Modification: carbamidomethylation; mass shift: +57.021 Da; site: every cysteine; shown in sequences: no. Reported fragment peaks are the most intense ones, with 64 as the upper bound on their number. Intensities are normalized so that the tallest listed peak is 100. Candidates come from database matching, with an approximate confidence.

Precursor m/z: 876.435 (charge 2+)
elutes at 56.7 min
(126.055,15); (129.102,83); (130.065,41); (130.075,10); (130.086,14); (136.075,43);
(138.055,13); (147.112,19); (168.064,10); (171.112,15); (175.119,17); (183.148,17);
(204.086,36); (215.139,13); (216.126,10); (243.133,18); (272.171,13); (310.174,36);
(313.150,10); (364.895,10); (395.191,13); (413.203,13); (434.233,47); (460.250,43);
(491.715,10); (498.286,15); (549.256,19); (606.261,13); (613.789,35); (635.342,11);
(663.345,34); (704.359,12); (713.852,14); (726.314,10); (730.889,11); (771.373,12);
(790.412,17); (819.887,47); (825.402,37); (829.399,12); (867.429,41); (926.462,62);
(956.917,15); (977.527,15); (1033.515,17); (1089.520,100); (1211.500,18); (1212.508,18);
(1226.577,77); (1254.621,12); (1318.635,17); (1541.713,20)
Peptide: LPDSLHYTYLDTTGR
Match probability: 0.99
Modified residues: none; Chemical formula: C78H118N20O26; Bonds covered: 11 of 14; From protein: Dolichyl-diphosphooligosaccharide--protein glycosyltransferase subunit 1 (100116460, A0A7M7J4Z7); Protein positions: 387-401; Taxon: Nasonia vitripennis; Neutral mass: 1750.855 Da; Residues the ladder does not order: Y9-L10, T12-G14
Marked peaks: {"1089.520": "y9", "1226.577": "y10", "926.462": "y8", "434.233": "y4", "819.887": "y14(2+)", "136.075": "immonium Y", "867.429": "p-H2O(2+)", "825.402": "y7", "613.789": "y10(2+)", "663.345": "b6", "1541.713": "y13", "549.256": "y5", "175.119": "y1", "1318.635": "b11", "183.148": "a2", "713.852": "y12(2+)", "395.191": "b4-H2O", "413.203": "b4", "771.373": "y13(2+)"}

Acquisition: Organism(s): Nasonia vitripennis. Digest: trypsin. The mass spectrometer used for acquisition was Q Exactive HF.